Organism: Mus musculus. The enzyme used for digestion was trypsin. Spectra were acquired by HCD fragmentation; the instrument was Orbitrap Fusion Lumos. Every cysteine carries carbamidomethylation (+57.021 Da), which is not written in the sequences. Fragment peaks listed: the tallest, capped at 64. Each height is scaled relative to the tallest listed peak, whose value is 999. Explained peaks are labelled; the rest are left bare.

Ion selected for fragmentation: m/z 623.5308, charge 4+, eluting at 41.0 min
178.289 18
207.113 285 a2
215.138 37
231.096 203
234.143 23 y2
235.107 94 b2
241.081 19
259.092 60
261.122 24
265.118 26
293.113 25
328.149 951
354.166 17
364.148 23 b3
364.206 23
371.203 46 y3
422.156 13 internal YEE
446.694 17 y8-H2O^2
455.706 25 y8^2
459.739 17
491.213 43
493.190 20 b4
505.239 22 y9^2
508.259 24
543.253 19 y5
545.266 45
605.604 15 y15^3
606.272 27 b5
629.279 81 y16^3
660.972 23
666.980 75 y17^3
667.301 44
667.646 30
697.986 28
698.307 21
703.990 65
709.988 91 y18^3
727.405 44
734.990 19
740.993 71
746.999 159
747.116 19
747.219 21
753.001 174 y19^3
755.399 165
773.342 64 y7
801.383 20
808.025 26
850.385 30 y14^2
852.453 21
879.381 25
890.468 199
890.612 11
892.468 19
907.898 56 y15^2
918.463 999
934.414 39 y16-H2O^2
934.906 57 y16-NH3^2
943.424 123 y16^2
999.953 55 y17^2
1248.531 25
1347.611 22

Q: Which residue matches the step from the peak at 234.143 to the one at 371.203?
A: The difference is 137.060, which corresponds to histidine (H), residue mass 137.059.

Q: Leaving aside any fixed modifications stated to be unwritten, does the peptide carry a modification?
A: Modifications to report: none.

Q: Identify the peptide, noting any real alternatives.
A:
1) AYEEIADEERFEVHTEGDHSK [99%]

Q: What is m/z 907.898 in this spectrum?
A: The peak at m/z 907.898 belongs to y15^2, i.e. the last 15 residues (DEERFEVHTEGDHSK), charge 2+.

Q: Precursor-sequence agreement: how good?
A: The calculated value is m/z 623.5307, and the resulting error is +0.2 ppm.